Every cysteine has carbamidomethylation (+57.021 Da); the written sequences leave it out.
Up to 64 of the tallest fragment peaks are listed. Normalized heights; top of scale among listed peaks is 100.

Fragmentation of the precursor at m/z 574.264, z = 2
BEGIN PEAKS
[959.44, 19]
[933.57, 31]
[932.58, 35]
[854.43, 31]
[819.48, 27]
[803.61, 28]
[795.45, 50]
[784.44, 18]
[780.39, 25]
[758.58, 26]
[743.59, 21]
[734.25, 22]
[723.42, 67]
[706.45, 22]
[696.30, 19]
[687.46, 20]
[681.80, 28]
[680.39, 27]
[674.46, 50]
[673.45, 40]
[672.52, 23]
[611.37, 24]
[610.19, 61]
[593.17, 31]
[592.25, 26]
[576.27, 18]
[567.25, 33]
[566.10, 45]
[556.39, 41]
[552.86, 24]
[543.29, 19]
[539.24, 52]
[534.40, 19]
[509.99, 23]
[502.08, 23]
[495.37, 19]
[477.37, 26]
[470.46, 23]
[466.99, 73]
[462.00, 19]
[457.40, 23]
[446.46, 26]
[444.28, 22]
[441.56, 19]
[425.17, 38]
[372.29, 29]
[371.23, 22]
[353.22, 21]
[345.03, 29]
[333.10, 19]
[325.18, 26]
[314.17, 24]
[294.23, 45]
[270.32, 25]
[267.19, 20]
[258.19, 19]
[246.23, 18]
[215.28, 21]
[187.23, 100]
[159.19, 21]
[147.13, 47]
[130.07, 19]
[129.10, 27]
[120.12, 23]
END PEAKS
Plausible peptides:
1. (carb)-DGHGEAIMFK (80%)
2. none of these (20%)
Neutral mass: 1146.513 Da
Fragment annotation: 466.99 = y8 2+ | 723.42 = b7 | 610.19 = b6 | 539.24 = b5 | 795.45 = y7 | 147.13 = y1 | 294.23 = y2 | 425.17 = y3 | 932.58 = y8 | 854.43 = b8 | 129.10 = y1-H2O | 592.25 = b6-H2O | 325.18 = a3 | 611.37 = b6 isotope | 120.12 = imm F | 353.22 = b3 | 159.19 = b1 | 495.37 = y9 2+

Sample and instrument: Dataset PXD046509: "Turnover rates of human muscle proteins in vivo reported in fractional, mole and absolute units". Sampled organism(s): Homo sapiens. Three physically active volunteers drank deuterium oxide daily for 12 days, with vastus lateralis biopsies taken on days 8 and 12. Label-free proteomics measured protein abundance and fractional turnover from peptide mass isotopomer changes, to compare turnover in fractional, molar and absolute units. Sample conditions: material: vastus lateralis muscle; clinical group: healthy, physically active; treatment: daily deuterium oxide (D2O) intake; time: day 8 of D2O intake. The proteins had been digested by trypsin. Note that the data were acquired on Q Exactive HF with HCD fragmentation. Low-resolution MS/MS; allow 0.5 m/z on fragment masses.